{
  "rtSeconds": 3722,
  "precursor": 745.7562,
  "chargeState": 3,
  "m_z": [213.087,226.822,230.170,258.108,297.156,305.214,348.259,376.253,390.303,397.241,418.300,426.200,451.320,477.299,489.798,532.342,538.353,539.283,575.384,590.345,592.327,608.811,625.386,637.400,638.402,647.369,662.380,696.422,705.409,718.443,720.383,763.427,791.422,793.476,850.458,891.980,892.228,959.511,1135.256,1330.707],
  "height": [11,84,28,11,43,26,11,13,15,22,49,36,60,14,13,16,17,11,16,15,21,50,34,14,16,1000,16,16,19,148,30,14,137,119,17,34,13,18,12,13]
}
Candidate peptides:
* [TMTpro]-TADQAPAQELIPASSK[TMTpro] | 0.99
Mods: a TMTpro tag on the N-terminus and a TMTpro tag on K16
Elemental formula: C85[13C]14H165N21[15N]4O32
Mass error: +2.9 ppm
Intensity explained: 27%
Backbone bonds with an ion: 10 of 15
Source protein: Uncharacterized protein (Bd0694, Q6MPZ4)
Measured neutral mass: 2234.247 Da
Peak assignments:
297.156: int(QAP)
305.214: intact tag
397.241: y5^2+
426.200: int(PAQE)
451.320: y1
477.299: b2
538.353: y2
539.283: int(PAQEL)
592.327: b3
625.386: y3
696.422: y4
720.383: b4
763.427: a5
791.422: b5
793.476: y5
959.511: b7

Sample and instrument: Source species: Bdellovibrio bacteriovorus HD100. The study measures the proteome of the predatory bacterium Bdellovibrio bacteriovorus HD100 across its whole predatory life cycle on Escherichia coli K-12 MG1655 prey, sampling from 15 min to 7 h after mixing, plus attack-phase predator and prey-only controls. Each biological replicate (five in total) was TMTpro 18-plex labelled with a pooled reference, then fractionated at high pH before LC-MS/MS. Experimental condition: strain: HD100 and K-12 MG1655; material: cell pellet; genotype: wild type; medium: Ca/HEPES buffer. Enzyme used for proteolysis: trypsin. Acquisition was done on Orbitrap Fusion Lumos.